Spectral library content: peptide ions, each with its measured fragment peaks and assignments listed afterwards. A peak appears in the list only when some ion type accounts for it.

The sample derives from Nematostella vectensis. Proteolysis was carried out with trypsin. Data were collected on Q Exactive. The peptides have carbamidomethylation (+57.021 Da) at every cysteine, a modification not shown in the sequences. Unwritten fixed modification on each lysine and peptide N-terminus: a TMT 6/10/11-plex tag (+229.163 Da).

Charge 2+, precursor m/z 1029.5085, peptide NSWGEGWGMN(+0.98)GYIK
136.08 : 13.4 <imm(Y)>
159.09 : 5.9 <imm(W)>
230.17 : 100.0 <tag ion>
344.21 : 16.9 <b1+>
376.27 : 60.7 <y1+>
403.25 : 5.7 <a2+>
431.24 : 12.5 <b2+>
489.36 : 11.4 <y2+>
589.32 : 4.8 <a3+>
617.32 : 7.9 <b3+>
652.42 : 4.1 <y3+>
674.34 : 4.7 <b4+>
709.44 : 32.1 <y4+>
803.38 : 10.9 <b5+>
824.47 : 6.0 <y5+>
860.40 : 7.1 <b6+>
1012.53 : 9.2 <y7+>
1018.49 : 5.9 <a7+>
1046.47 : 4.6 <b7+>
1103.51 : 6.0 <b8+>
1255.63 : 6.4 <y9+>
1349.57 : 15.3 <b10+>
1441.69 : 5.2 <y11+>
1569.65 : 6.7 <b12+>
ID confidence: very high, 99%

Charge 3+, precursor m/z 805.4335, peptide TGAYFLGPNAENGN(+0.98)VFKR
112.09 : 8.7 <imm(R-NH3)>
120.08 : 48.1 <imm(F)>
136.07 : 25.9 <imm(Y)>
155.08 : 6.1 <internal GP>
175.12 : 54.2 <y1+>
184.11 : 6.0 <internal PN-CO>
212.10 : 23.2 <internal PN>
230.17 : 97.3 <tag ion>
269.12 : 12.2 <internal GPN>
283.14 : 10.4 <internal PNA>
292.13 : 10.0 <internal GAY>
303.22 : 13.8 <a1+>
331.22 : 24.1 <b1+>
340.16 : 6.8 <internal GPNA>
388.24 : 17.1 <b2+>
431.28 : 14.9 <a3+>
459.27 : 47.2 <b3+>
515.35 : 6.2 <y2-NH3+>
532.38 : 6.1 <y2+>
594.34 : 16.0 <a4+>
622.34 : 77.7 <b4+>
662.42 : 8.5 <y3-NH3+>
679.44 : 12.7 <y3+>
741.41 : 20.0 <a5+>
761.48 : 5.7 <y4-NH3+>
769.40 : 88.1 <b5+>
778.51 : 100.0 <y4+>
854.49 : 8.7 <a6+>
882.49 : 47.5 <b6+>
939.51 : 51.4 <b7+>
950.56 : 17.0 <y6+>
1047.58 : 13.8 <y7-NH3+>
1064.60 : 44.1 <y7+>
1193.64 : 17.0 <y8+>
1221.64 : 6.2 <b10+>
1264.68 : 15.3 <y9+>
1361.69 : 6.4 <y10-NH3+>
1378.72 : 7.6 <y10+>
1458.75 : 8.3 <y11-NH3+>
1475.77 : 32.6 <y11+>
1515.77 : 13.7 <y12-NH3+>
1532.80 : 56.2 <y12+>
1636.78 : 6.5 <b14+>
1645.88 : 20.5 <y13+>
1792.94 : 13.1 <y14+>
2084.06 : 6.9 <y17+>
ID confidence: very high, 99%